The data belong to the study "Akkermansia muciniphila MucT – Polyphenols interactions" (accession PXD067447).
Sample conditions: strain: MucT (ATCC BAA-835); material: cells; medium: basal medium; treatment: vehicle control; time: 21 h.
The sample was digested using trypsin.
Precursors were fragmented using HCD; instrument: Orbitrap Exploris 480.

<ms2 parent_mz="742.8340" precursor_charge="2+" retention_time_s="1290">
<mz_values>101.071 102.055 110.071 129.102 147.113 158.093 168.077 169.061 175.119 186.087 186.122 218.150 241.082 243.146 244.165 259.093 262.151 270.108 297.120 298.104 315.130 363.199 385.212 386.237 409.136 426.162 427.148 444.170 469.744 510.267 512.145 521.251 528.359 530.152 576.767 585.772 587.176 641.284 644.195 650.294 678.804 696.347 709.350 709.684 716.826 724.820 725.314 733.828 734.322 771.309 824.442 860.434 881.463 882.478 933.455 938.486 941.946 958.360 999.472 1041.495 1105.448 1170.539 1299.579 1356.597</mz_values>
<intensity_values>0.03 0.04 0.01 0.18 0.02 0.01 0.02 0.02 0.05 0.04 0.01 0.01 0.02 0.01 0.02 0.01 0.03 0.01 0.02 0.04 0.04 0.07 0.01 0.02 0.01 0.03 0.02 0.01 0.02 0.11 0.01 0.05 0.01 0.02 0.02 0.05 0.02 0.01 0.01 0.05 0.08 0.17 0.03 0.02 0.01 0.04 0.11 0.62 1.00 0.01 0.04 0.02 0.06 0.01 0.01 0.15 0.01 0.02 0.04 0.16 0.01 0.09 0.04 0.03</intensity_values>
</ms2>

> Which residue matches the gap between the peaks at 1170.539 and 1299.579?
That is a gap of 129.040, so it matches glutamate (E) (residue mass 129.043).

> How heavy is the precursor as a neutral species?
A neutral mass of 1483.653 Da follows from (m/z − 1.00728) × 2.

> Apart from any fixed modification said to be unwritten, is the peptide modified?
No modification to report.

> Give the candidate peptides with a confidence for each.
QGEECGGKWFTSR
Estimated confidence: 0.99

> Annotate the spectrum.
175.119 y1
262.151 y2
363.199 y3
510.267 y4
696.347 y5
824.442 y6
881.463 y7
938.486 y8
469.744 y8(2+)
1041.495 y9
521.251 y9(2+)
1170.539 y10
585.772 y10(2+)
1299.579 y11
650.294 y11(2+)
1356.597 y12
678.804 y12(2+)
186.087 b2
315.130 b3
444.170 b4
576.767 y10-H2O(2+)
641.284 y11-H2O(2+)
168.077 b2-H2O
169.061 b2-NH3
297.120 b3-H2O
298.104 b3-NH3
426.162 b4-H2O
427.148 b4-NH3
530.152 b5-NH3
587.176 b6-NH3
644.195 b7-NH3
771.309 b8-H2O
1105.448 b10-NH3
101.071 a1
158.093 a2
733.828 parent-H2O(2+)
734.322 parent-NH3(2+)
186.122 internal-GK
241.082 internal-EE-H2O
243.146 internal-GGK
259.093 internal-EE
102.055 imm(E)

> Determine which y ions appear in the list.
y1, y2, y3, y4, y5, y6, y7, y8, y9, y10, y11 and y12.

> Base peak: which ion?
The peak at m/z 734.322 is the ion parent-NH3(2+), which here means the whole peptide after loss of ammonia.

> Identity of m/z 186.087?
mz=186.087; ion=b2; description=the first 2 residues (QG), charge 1+